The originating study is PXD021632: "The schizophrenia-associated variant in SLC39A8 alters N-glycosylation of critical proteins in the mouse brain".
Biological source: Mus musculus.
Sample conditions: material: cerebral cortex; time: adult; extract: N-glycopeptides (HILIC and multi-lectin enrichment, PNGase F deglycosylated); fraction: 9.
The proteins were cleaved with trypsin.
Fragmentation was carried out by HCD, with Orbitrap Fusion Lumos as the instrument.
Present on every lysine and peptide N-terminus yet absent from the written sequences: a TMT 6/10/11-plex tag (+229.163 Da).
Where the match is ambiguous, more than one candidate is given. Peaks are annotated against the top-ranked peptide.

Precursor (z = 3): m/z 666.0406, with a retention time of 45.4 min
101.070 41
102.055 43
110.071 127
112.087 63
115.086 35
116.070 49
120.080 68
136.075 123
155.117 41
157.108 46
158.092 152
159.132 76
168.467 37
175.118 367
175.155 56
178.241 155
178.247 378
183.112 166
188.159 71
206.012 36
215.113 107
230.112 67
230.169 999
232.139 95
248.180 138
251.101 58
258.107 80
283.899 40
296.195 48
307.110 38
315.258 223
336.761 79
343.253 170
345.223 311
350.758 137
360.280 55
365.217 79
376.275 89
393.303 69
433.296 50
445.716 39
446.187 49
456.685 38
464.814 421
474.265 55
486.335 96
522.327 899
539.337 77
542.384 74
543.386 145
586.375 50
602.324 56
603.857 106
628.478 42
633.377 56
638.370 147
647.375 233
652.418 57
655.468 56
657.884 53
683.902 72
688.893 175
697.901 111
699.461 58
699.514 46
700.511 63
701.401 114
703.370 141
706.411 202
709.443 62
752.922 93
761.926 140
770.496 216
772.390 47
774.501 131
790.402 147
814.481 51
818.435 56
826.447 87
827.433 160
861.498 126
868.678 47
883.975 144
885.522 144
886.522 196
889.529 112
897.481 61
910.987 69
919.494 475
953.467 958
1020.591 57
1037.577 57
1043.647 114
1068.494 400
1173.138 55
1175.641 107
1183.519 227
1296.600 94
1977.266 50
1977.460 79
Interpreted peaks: y1 +R 175.118, y2 +G 232.139, y3 +L 345.223, y4 +E 474.265, y5 +Q 602.324, y6 +T 703.370, y7 +S 790.402, y8 +Y 953.467, y9 +N(deam) 1068.494, y10 +D 1183.519, y11 +L 1296.600, y12++ +K 827.433, b1 +I 343.253, b2 +K 700.511, b2++ 350.758, b4++ +LD 464.814, b5 +N(deam) 1043.647, b5++ 522.327, b6++ +Y 603.857, b7++ +S 647.375, b8++ +T 697.901, b9++ +Q 761.926, b10++ +E 826.447, y1-H2O 157.108, y1-NH3 158.092, y2-NH3 215.113, y7-H2O 772.390, y12-H2O++ 818.435, b7-H2O++ 638.370, b8-H2O++ 688.893, b9-H2O++ 752.922, a1 315.258, int TQ 230.112, int YS 251.101, int QE 258.107, int STQE 446.187, int KLD 586.375, int KLDN(deam) 701.401, immonium Q 101.070, immonium E 102.055, immonium R-NH3 112.087, immonium Y 136.075, tag ion 230.169
Leading candidate: IKLDN(deam)YSTQELGR (99%)
Mods: deamidation on N5
Chemical formula: C82[13C]8H148N20[15N]2O28
Intensity explained: 61%
Cleavages seen: 12 of 12
Precursor neutral mass: 1995.100 Da